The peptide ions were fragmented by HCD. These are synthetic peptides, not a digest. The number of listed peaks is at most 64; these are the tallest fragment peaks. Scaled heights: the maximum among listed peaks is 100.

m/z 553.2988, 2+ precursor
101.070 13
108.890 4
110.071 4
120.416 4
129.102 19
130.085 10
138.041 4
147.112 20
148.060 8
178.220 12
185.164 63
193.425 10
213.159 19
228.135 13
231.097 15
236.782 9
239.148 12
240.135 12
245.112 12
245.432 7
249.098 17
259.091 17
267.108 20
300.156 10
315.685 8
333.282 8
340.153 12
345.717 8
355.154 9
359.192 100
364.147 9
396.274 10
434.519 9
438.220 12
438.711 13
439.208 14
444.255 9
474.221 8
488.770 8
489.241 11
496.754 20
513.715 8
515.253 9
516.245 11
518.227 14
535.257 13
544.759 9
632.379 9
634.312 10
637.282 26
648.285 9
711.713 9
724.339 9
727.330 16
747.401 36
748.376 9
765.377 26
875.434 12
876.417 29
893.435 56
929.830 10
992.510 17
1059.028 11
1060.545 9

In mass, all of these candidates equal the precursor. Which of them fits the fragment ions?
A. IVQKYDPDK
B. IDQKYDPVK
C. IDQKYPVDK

Option: A; peptide: IVQKYDPDK. Matches (b and y ions) = 11 for A, 3 for B and 3 for C.

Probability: 0.99
Fragment ions: y1 (147.112), y3 (359.192), y4 (474.221), y5 (637.282), y6 (765.377), y7 (893.435), y8 (992.510), y8++ (496.754), b2 (213.159), b5 (632.379), b6 (747.401), y1-H2O (129.102), y1-NH3 (130.085), y2-NH3 (245.112), y7-H2O (875.434), y7-NH3 (876.417), y7-H2O++ (438.220), y7-NH3++ (438.711), a2 (185.164), int. VQ (228.135), imm Q (101.070)